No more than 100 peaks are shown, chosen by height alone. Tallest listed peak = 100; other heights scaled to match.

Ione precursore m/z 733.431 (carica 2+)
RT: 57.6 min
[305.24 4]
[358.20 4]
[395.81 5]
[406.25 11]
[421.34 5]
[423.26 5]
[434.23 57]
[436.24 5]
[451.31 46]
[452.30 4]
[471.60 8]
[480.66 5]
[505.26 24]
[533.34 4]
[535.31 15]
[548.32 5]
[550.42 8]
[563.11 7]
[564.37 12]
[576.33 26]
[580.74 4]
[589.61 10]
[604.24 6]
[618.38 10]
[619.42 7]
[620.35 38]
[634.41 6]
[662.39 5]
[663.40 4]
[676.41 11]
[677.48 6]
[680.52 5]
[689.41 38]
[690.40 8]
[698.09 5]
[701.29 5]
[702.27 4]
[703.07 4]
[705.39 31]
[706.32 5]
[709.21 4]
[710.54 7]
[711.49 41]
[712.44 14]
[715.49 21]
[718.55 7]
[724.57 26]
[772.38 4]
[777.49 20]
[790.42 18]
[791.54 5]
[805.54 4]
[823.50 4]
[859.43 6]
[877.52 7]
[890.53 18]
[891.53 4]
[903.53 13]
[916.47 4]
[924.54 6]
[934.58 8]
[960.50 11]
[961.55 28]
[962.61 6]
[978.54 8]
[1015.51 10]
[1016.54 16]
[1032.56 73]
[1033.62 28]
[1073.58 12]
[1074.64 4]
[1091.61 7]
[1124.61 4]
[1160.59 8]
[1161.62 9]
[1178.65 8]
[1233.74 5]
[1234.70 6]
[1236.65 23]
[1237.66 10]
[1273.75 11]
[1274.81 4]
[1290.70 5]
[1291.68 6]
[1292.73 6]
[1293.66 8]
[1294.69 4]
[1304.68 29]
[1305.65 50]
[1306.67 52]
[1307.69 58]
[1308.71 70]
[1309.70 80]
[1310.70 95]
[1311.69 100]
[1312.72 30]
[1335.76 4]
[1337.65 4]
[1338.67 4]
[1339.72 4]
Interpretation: (tmtpro)-EAALTSTISLR
Match confidence: very strong, 99%
Other contenders: -
Modified residues: a TMTpro tag on the N-terminus
Theoretical neutral mass: 1464.8472 Da
Matched intensity: 33%
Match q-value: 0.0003
Taxon: Homo sapiens
Precursor neutral mass: 1464.847 Da
Labelled peaks: y3-NH3 358.20; a1 406.25; b1 434.23; b2 505.26; a3 548.32; b3 576.33; y6 676.41; y6 isotope 677.48; b4 689.41; b4 isotope 690.40; precursor-H2O++ 724.57; b5-H2O 772.38; y7 777.49; b5 790.42; b5 isotope 791.54; b6-H2O 859.43; b6 877.52; y8 890.53; y8 isotope 891.53; b7-H2O 960.50; y9 961.55; y9 isotope 962.61; b7 978.54; y10-NH3 1015.51; y10 1032.56; y10 isotope 1033.62; b8-H2O 1073.58; b8-H2O isotope 1074.64; b8 1091.61; b9-H2O 1160.59; b9 1178.65; b10-H2O 1273.75; b10-H2O isotope 1274.81; b10 1291.68; b10 isotope 1292.73

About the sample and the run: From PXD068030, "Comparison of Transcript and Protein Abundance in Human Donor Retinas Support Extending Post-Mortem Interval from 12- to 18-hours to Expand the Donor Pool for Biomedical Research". Taxon: Homo sapiens. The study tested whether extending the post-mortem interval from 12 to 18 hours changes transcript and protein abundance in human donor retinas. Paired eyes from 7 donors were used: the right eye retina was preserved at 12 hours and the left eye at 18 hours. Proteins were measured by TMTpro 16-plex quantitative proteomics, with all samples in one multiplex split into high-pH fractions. Sample details: material: retina (macular punch inferior to fovea); mixed in multiplex: post-mortem interval 12 h and 18 h, 7 donors; fraction: high pH fraction 23% acetonitrile. Proteins were subjected to digestion with trypsin. MS/MS on Orbitrap Eclipse, fragmentation by CID. Low-resolution MS/MS; allow 0.5 m/z on fragment masses.